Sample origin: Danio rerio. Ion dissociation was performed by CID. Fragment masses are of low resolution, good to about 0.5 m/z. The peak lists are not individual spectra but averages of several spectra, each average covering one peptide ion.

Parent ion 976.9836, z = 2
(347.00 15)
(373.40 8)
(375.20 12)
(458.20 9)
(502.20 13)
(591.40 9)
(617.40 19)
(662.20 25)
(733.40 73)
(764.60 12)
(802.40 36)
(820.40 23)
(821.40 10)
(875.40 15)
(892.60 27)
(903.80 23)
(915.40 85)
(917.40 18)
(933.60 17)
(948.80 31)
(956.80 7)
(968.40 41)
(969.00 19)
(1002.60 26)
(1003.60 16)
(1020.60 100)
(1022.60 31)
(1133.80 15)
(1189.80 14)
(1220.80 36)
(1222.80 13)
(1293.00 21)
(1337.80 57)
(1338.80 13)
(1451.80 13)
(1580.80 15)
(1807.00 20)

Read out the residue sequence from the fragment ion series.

From precursor m/z 976.9836 and charge 2+, the neutral mass comes to 1951.953 Da.

y series | from C-terminus | start H2O + H+ (19.018):
y ion 373.40: +354.38 = a gap that this step does not resolve
y ion 617.40: +244.00 = a gap that fits D + E, or F + P, or L/I + M, or M(+15.99) + P (order open)
y ion 764.60: +147.20 = F
y ion 892.60: +128.00 = K/Q
y ion 1020.60: +128.00 = K/Q
y ion 1133.80: +113.20 = L/I
y ion 1220.80: +87.00 = S
Between the last y ion and the whole peptide (MH+): 732.16 = a gap that this step does not resolve

b series, N-terminal end first, starting from the mass of a proton (1.007):
b ion 375.20: +374.19 = a gap that this step does not resolve
b ion 591.40: +216.20 = a gap that fits C + L/I, or D + T, or E + S (order open)
b ion 662.20: +70.80 = A
b ion 733.40: +71.20 = A
b ion 820.40: +87.00 = S
b ion 933.60: +113.20 = L/I
b ion 1189.80: +256.20 = possibly K/Q + K/Q
b ion 1451.80: +262.00 = a gap that fits D + F, or D + M(+15.99), or M + M, or V + Y (order open)
b ion 1580.80: +129.00 = E
b ion 1807.00: +226.20 = a gap that fits E + P, or L/I + L/I (order open)
Going from the last b ion to the whole peptide (MH+ minus water): 127.95 = K/Q

b 1451.80 plus y 617.40 differs from the neutral mass plus two protons by 115.23 = D

That gives [gap 374.19][gap 216.20]AASL(K/Q)(K/Q)FDE[gap 226.20](K/Q); these steps do not settle the rest. Leu and Ile weigh the same, so both are written L.

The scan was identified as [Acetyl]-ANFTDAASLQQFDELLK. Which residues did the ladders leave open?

Gap 374.19 -> [Acetyl]-ANF (374.159)
Gap 216.20 -> TD (216.075)
Gap 226.20 -> LL (226.168)
Whole peptide: calculated 1951.953 Da, measured 1951.953.

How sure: near certain, 99%
Marked peaks: 373.40 [y3], 375.20 [b3], 458.20 [b4-18], 591.40 [b5], 617.40 [y5], 662.20 [b6], 733.40 [b7], 764.60 [y6], 802.40 [b8-18], 820.40 [b8], 821.40 [b8 13C], 892.60 [y7], 933.60 [b9], 968.40 [parent-18^2], 1002.60 [y8-18], 1020.60 [y8], 1133.80 [y9], 1189.80 [b11], 1220.80 [y10], 1451.80 [b13], 1580.80 [b14], 1807.00 [b16]